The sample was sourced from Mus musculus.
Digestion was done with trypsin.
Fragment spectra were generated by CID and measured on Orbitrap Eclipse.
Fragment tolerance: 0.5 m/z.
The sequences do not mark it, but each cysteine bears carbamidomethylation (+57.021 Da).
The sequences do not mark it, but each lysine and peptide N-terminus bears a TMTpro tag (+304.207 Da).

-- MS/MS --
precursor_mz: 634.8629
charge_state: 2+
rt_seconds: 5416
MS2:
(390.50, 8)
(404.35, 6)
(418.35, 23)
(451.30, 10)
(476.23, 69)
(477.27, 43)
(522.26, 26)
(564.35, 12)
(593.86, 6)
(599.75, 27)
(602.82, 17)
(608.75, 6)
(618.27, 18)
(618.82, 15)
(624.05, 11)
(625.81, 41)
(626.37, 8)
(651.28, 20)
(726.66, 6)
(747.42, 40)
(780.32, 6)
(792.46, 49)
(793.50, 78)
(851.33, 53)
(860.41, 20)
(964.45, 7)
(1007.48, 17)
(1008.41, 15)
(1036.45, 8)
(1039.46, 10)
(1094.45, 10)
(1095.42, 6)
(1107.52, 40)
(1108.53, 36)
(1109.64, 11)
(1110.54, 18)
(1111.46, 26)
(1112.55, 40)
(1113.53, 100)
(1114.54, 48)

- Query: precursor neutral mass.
  The expression (m/z − 1.00728) × 2 evaluates to 1267.711 Da.

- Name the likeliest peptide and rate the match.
  IAEELFSR (prob. 0.99)

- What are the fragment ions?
  418.35: b1
522.26: y4
618.27: b3
625.81: parent-H2O(2+)
651.28: y5
747.42: b4
780.32: y6
851.33: y7
860.41: b5
1007.48: b6
1094.45: b7
1095.42: b7 isotope

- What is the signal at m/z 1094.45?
  You are looking at b7 at m/z 1094.45, which corresponds to the first 7 residues (IAEELFS), charge 1+.

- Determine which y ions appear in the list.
  y4, y5, y6 and y7.

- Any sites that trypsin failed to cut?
  There are none.